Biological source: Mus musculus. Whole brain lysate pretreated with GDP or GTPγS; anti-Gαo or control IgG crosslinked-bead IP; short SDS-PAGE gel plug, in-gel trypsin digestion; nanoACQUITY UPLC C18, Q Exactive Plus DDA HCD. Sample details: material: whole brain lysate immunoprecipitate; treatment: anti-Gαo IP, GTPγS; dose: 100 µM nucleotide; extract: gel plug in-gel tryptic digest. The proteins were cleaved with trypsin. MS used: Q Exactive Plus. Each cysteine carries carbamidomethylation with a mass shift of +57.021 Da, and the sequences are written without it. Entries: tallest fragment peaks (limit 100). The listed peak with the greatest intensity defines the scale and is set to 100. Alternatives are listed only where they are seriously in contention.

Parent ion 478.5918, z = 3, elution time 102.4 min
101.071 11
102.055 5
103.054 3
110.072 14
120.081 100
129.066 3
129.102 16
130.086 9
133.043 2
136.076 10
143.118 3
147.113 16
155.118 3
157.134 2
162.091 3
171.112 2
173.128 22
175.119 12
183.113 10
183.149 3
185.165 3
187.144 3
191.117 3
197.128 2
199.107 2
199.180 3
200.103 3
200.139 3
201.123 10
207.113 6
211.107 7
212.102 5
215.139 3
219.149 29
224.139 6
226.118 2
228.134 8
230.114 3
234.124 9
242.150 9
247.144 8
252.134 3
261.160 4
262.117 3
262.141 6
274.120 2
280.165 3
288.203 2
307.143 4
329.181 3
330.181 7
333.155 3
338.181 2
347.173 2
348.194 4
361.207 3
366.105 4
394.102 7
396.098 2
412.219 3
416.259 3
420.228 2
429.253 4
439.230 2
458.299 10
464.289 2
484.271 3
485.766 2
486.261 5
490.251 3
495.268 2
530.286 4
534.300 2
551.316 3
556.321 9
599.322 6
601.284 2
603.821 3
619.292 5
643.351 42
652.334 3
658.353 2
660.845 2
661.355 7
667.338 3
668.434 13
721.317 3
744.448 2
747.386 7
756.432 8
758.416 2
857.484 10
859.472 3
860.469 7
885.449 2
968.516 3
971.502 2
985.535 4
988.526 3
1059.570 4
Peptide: LNFAQLKEEVDK
Reliability: very strong, 99%
Monoisotopic mass: 1432.7562 Da; Precursor mass error: -1.8 ppm; Matched intensity: 37%; Backbone bonds with an ion: 11 of 11; Residues whose order the peaks leave open: none
Assigned peaks:
y1+: 147.113
y2+: 262.141
y3+: 361.207
y4+: 490.251
y5+: 619.292
y6+: 747.386
y7+: 860.469
y8+: 988.526
y9+: 1059.570
y9++: 530.286
y10++: 603.821
y11++: 660.845
b2+: 228.134
y1-H2O+: 129.102
y1-NH3+: 130.086
y5-H2O+: 601.284
y8-NH3+: 971.502
y8-H2O++: 485.766
y8-NH3++: 486.261
y11-NH3++: 652.334
b2-NH3+: 211.107
a2+: 200.139
int(NFA): 333.155
int(FAQ): 347.173
imm Q: 101.071
imm E: 102.055
imm F: 120.081